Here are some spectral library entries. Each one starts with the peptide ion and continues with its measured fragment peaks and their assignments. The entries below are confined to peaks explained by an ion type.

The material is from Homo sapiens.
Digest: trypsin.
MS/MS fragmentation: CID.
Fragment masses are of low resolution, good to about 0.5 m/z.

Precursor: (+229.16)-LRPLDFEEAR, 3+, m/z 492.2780
<peaks>
(652.3,51) [y5 isotope]
(651.2,279) [y5]
(615.5,1000) [b8(2+)]
(550.7,111) [b7(2+)]
(504.2,48) [y4]
(412.8,408) [b5(2+)]
(375.2,50) [y3]
(246.1,224) [y2]
(175.0,25) [y1]
</peaks>
ID confidence: 99%

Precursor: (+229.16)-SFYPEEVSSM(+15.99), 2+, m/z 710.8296
<peaks>
(1256.4,137) [b9 isotope]
(1255.4,276) [b9]
(1169.5,95) [b8 isotope]
(1168.6,282) [b8]
(1082.3,424) [b7 isotope]
(1081.4,1000) [b7]
(982.4,276) [b6]
(794.2,296) [y7]
(702.1,438) [precursor-H2O(2+)]
(679.2,288) [y6-H2O]
(627.4,296) [b3]
(568.0,96) [y5]
(439.1,114) [y4]
(340.0,282) [y3]
(253.1,103) [y2]
</peaks>
ID confidence: 99%